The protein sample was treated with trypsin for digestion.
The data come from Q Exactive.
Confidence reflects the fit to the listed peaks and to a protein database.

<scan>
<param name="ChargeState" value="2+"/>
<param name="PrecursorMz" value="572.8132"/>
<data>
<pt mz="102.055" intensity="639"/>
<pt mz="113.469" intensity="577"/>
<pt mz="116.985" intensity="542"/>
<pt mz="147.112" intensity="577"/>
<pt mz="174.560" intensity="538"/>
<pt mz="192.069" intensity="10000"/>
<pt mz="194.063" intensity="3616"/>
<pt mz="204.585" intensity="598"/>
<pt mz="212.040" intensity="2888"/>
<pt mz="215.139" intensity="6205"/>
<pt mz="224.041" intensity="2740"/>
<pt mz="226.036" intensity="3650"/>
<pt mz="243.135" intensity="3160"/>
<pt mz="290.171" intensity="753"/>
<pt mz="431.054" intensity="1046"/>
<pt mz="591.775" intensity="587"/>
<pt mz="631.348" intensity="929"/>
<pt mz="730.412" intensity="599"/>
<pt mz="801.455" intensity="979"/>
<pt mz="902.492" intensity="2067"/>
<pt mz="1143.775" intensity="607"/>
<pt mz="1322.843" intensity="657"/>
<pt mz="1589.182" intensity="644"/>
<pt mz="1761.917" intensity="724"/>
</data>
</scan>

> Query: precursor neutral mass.
1143.612 Da. Working: subtract the proton mass 1.00728 from the m/z, then multiply by 2.

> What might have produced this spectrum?
- LETAVNNLE(me)K, 0.90

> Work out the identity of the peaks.
215.14 -> a2; 243.14 -> b2; 902.49 -> y8; 801.46 -> y7; 631.35 -> y5; 290.17 -> y2; 102.06 -> Imm-E; 730.41 -> y6; 147.11 -> y1